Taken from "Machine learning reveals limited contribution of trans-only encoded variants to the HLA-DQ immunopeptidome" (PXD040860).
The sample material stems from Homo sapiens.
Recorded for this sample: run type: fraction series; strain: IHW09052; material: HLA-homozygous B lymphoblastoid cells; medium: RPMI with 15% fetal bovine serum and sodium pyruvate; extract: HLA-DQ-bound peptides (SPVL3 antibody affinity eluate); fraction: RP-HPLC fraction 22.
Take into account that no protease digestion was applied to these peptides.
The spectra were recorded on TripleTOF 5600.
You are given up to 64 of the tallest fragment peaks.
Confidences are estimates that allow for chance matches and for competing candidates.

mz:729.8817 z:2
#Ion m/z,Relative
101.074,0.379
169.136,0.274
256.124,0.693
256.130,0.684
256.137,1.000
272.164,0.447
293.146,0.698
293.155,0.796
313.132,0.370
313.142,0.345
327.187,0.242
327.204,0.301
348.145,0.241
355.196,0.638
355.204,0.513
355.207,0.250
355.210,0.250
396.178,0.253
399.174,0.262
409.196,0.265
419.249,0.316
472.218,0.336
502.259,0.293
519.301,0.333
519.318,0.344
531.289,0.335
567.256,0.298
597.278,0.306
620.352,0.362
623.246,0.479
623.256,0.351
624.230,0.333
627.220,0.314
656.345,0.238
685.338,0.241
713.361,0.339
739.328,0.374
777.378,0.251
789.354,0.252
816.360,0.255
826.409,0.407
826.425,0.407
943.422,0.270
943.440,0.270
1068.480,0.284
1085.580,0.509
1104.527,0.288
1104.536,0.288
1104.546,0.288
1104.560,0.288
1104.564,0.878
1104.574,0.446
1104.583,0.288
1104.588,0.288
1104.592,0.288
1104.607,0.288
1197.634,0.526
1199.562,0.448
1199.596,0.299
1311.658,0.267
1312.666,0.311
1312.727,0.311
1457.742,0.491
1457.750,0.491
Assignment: SPAVPFSGTIQGGLQ
Reliability: high, 90%
Modifications: none
Calculated mass: 1457.7514 Da
Precursor error: -1.8 ppm
Precursor neutral mass: 1457.749 Da
Order not shown by the fragments: S1-A3, P5-I10
Peak assignments: 256.130 -> b3; 327.204 -> a4; 355.196 -> b4; 502.259 -> y5; 826.409 -> b9-18; 1085.580 -> b11; 1104.564 -> y11; 1199.596 -> b13; 1312.666 -> b14